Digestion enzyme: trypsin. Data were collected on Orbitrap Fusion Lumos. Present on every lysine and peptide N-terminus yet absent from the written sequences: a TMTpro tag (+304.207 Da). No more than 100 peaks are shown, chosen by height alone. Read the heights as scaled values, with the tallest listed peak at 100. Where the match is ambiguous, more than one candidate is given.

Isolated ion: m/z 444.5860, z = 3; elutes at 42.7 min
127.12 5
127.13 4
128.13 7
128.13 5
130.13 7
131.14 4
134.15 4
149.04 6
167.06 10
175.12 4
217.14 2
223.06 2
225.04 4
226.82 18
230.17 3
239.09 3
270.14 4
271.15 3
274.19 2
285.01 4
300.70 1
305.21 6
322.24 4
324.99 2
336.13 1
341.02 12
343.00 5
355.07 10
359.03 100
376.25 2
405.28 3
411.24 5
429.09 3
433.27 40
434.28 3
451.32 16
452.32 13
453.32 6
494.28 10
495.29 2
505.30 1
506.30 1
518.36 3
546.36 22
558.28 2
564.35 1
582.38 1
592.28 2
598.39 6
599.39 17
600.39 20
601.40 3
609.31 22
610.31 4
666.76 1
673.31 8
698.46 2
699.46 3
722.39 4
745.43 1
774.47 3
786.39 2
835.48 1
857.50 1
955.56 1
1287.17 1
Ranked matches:
- QLIDM[Oxidation]HVR, very high, 99%
Formula: C51[13C]7H99N15[15N]2O16S
Monoisotopic mass: 1330.7352 Da
Precursor error: +0.7 ppm
Intensity explained: 38%
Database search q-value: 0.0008
Precursor neutral mass: 1330.736 Da
Ion assignments: {"127.12": "tag reporter", "127.13": "tag reporter", "128.13": "tag reporter", "128.13": "tag reporter", "130.13": "tag reporter", "131.14": "tag reporter", "134.15": "tag reporter", "175.12": "y_1", "274.19": "y_2", "305.21": "whole tag", "405.28": "a_1", "411.24": "y_3", "433.27": "b_1", "434.28": "b_1+i", "494.28": "y_4-CH4SO", "495.29": "y_4-CH4SO+i", "518.36": "a_2", "546.36": "b_2", "558.28": "y_4", "609.31": "y_5-CH4SO", "610.31": "y_5-CH4SO+i", "673.31": "y_5", "722.39": "y_6-CH4SO", "774.47": "b_4", "786.39": "y_6", "835.48": "y_7-CH4SO", "857.50": "b_5-CH4SO"}